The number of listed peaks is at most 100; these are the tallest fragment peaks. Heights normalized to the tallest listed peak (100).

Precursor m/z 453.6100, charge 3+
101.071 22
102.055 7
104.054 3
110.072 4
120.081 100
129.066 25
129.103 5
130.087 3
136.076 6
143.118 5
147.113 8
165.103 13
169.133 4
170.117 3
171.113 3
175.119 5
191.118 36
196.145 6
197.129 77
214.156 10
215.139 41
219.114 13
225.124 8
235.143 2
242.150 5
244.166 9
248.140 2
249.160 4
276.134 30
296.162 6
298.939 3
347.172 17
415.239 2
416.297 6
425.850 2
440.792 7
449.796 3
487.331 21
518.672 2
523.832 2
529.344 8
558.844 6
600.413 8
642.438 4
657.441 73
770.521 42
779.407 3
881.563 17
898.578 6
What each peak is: y1 147.11; y3 416.30; y4 487.33; y5 600.41; y6 657.44; y7 770.52; y8 898.58; y8^2 449.80; y10^2 558.84; y1-H2O 129.10; y1-NH3 130.09; y8-NH3 881.56; b2-H2O 225.12; b3-H2O 296.16; a1 102.06; a2 215.14; int IG-CO 143.12; int IG 171.11; int AF-CO 191.12; int QI-CO 214.16; int AF 219.11; int QI 242.15; int FQ-CO 248.14; int FQ 276.13; int AFQ 347.17; immonium Q 101.07; immonium F 120.08
Top candidate: EIAFQIGLALRK - firm
Modifications: none
Formula: C63H107N17O16
Theoretical neutral mass: 1357.8082 Da
Cleavages seen: 8 of 11
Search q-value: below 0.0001
Protein match: 5-methyltetrahydropteroyltriglutamate--homocysteine methyltransferase (metE, P80877)
Species: Bacillus subtilis

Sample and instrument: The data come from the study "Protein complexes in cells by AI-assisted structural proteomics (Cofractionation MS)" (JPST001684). The sample originates from Bacillus subtilis subsp. subtilis str. 168. Experimental condition: strain: 168. Protein digestion was performed with trypsin. The data come from Q Exactive.